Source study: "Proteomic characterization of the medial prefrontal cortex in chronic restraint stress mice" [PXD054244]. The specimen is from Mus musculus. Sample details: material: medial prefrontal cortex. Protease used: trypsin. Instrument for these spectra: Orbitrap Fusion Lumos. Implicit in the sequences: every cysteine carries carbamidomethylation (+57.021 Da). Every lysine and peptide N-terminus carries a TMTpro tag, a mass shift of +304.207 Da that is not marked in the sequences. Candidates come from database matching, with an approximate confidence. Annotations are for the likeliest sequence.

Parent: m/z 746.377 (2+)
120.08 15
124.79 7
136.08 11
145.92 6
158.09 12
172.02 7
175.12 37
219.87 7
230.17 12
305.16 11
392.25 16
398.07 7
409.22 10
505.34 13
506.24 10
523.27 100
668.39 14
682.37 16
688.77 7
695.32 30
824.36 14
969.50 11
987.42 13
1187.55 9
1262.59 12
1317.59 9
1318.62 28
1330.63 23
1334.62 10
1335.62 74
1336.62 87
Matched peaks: y1 = 175.12; y3 = 409.22; y4 = 523.27; y6 = 695.32; y7 = 824.36; y8 = 987.42; b1 = 392.25; b2 = 505.34; b3 = 668.39; b6 = 969.50; y1-NH3 = 158.09; y2-NH3 = 305.16; y4-NH3 = 506.24; imm(F) = 120.08; imm(Y) = 136.08
Proposed sequence: SIYEGDNSFR
Match probability: 99%
Formula: C59[13C]7H99N15[15N]2O22
Monoisotopic mass: 1490.7326 Da
Explained intensity: 50%
Bond coverage: 7 of 9
Neutral mass: 1490.739 Da